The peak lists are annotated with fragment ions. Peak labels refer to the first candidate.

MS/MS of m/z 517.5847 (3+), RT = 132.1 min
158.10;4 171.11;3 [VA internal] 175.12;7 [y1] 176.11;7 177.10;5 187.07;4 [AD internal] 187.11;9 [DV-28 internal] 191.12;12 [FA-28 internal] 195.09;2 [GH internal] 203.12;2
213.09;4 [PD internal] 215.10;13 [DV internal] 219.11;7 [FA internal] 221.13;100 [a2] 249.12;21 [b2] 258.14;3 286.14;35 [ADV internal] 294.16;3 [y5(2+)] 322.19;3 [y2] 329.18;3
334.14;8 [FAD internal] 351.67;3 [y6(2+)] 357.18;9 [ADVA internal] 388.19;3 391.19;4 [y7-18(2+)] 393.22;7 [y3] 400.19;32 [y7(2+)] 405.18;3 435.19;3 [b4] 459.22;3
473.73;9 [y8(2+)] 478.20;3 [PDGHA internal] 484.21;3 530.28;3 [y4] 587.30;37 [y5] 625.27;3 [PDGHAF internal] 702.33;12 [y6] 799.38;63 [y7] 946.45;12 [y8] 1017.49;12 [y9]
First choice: TFADVAFPDGHAFR (prob. 99%)
Modifications: none | Elemental formula: C72H99N19O20 | Calculated monoisotopic mass: 1549.7314 Da | Precursor mass error: +0.6 ppm | Matched intensity: 93% | Backbone bonds with an ion: 11 of 13 | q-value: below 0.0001 | Residues the ladder does not order: T1-F2, A3-D4

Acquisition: Sample origin: Pseudomonas aeruginosa PAO1. Cell pellets lysed in HEPES/SDS, benzonase, DTT/iodoacetamide, magnetic bead (SP3-like) clean-up, trypsin digestion; C18 nanoLC 240-min gradient on Q Exactive, DDA top10 and DIA 24 m/z windows. Sample details: material: cells; medium: M9 minimal medium; time: 16 h (mid-log phase). Protease: trypsin. Spectra from Q Exactive.